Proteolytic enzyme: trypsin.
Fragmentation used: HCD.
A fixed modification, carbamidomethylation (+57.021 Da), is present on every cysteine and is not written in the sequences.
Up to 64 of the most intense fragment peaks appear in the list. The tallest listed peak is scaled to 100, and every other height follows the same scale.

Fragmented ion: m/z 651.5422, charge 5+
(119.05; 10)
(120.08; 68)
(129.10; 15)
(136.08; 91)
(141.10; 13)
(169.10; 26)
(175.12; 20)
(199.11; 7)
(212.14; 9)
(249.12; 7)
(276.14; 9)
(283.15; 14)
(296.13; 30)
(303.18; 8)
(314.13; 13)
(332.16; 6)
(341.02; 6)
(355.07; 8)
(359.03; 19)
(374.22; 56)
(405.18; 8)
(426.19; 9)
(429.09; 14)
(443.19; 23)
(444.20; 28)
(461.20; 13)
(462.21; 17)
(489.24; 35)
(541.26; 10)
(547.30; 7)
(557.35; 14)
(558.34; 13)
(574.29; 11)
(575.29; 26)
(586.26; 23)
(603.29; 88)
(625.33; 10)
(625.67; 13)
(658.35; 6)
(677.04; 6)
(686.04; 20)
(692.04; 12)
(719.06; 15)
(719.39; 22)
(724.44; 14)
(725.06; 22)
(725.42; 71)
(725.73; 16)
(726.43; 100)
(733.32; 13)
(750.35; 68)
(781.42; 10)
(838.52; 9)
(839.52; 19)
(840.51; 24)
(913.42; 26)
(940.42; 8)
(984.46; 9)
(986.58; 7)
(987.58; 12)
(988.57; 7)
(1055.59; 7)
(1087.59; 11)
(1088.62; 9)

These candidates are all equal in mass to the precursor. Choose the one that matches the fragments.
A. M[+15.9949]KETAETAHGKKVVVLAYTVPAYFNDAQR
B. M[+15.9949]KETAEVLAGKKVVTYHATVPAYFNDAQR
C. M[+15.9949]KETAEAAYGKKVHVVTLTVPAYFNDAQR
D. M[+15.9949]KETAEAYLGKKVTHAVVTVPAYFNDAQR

Chosen: D (M[+15.9949]KETAEAYLGKKVTHAVVTVPAYFNDAQR). Matched ions (b and y): 14 for A, 14 for B, 14 for C and 16 for D.

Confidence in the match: 99%
Labelled peaks: 120.08 (F immonium) | 136.08 (Y immonium) | 141.10 (internal PA-CO) | 169.10 (internal PA) | 175.12 (y1) | 212.14 (b2-CH4SO) | 276.14 (b2) | 303.18 (y2) | 332.16 (internal PAY) | 374.22 (y3) | 405.18 (b3) | 489.24 (y4) | 541.26 (y9²⁺) | 586.26 (y5-NH3) | 603.29 (y5) | 625.33 (b17³⁺) | 625.67 (b17³⁺ M+1) | 658.35 (b18³⁺) | 692.04 (b19³⁺) | 725.06 (b20³⁺) | 733.32 (y6-NH3) | 750.35 (y6) | 913.42 (y7) | 940.42 (b8) | 984.46 (y8)